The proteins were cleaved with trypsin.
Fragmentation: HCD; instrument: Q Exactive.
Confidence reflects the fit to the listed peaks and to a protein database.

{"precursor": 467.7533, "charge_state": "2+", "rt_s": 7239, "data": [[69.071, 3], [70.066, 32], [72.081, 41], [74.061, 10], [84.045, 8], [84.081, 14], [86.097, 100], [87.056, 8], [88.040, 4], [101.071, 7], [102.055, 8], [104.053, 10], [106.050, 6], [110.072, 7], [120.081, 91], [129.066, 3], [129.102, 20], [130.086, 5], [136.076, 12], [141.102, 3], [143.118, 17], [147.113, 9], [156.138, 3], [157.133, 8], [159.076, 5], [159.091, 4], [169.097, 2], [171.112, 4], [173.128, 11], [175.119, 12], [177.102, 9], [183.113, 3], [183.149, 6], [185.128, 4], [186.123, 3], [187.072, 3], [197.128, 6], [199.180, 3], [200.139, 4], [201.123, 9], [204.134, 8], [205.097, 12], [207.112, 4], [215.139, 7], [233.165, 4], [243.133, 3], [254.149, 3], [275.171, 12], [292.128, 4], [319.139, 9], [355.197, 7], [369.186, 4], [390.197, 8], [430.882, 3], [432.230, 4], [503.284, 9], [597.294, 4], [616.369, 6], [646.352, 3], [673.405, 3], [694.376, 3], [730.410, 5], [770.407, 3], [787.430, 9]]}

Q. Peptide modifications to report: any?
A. No, none to report.

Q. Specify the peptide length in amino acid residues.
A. Length: 9 residues.

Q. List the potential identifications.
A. FGNLLDAGK
Confidence in the match: almost certain

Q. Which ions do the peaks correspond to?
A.
84.08 imm(K-NH3)
86.10 imm(L/I)
87.06 imm(N)
88.04 imm(D)
101.07 AG-CO internal
120.08 imm(F)
129.07 AG internal
129.10 y1-H2O
130.09 y1-NH3
147.11 y1
159.08 DA-CO internal
177.10 a2
186.12 y2-H2O
187.07 DA internal
204.13 y2
205.10 b2
275.17 y3
319.14 b3
390.20 y4
503.28 y5
616.37 y6
730.41 y7
770.41 y8-NH3
787.43 y8

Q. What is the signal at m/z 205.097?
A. m/z 205.097: b2, the first 2 residues (FG), charge 1+.

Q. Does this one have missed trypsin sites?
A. The peptide contains none.

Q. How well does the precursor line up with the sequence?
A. The mass error is +0.1 ppm, as the calculated m/z is 467.7533.